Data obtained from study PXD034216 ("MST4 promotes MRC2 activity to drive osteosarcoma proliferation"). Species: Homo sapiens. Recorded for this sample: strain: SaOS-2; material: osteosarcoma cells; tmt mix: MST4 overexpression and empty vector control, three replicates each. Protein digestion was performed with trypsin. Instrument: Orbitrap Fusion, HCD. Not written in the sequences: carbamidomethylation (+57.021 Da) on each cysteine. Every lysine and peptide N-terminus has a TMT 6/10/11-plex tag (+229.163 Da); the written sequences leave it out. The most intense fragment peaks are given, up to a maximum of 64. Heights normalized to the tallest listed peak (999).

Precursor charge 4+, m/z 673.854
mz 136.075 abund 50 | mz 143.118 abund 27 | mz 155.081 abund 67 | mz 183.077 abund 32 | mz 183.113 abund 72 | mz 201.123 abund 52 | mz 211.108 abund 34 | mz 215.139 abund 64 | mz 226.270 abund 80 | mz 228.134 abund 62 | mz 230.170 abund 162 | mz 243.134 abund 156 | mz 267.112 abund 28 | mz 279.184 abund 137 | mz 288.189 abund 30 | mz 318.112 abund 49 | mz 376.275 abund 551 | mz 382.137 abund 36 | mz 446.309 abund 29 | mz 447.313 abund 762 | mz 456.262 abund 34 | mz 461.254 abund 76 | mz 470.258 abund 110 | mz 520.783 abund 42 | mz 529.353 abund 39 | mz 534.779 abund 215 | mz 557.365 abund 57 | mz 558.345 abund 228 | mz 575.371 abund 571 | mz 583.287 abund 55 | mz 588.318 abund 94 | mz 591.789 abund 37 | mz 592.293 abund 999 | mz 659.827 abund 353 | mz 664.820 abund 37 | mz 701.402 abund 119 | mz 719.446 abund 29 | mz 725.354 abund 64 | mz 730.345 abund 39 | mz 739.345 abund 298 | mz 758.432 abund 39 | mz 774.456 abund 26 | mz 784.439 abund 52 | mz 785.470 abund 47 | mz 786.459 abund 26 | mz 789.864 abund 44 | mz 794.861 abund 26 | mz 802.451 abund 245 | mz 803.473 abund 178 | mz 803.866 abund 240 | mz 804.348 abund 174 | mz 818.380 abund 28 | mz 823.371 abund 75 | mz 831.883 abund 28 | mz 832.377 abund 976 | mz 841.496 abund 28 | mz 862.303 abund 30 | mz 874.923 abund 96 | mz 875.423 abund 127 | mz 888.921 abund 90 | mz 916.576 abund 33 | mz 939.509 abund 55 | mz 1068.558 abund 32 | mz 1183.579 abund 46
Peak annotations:
136.075,imm. Y
215.139,LT internal
228.134,VQ internal
230.170,whole tag
243.134,EL internal
288.189,y_3^2+
318.112,MEG internal
376.275,y_1
382.137,HED internal
447.313,y_2
461.254,b_7-H2O^2+
470.258,b_7^2+
534.779,b_8^2+
558.345,y_3-NH3
575.371,y_3
583.287,b_9-H2O^2+
588.318,b_4
592.293,b_9^2+
664.820,b_10-H2O^2+
701.402,b_5
730.345,b_11-H2O^2+
739.345,b_11^2+
774.456,a_6
784.439,b_6-H2O
785.470,y_5-H2O
786.459,y_5-NH3
794.861,b_12-H2O^2+
802.451,b_6
803.866,b_12^2+
823.371,b_13-H2O^2+
832.377,b_13^2+
888.921,b_14^2+
939.509,b_7
1068.558,b_8
1183.579,b_9
Candidate: GATELTHEDYMEGILEVQAK (firm)
Mods: only the fixed ones
Cleavages seen: 13 of 19
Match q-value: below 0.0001
Protein: 26S proteasome regulatory subunit 6A (PSMC3, P17980)
Order not fixed by the main ion series: G1-E4, Y10-M11, L15-V17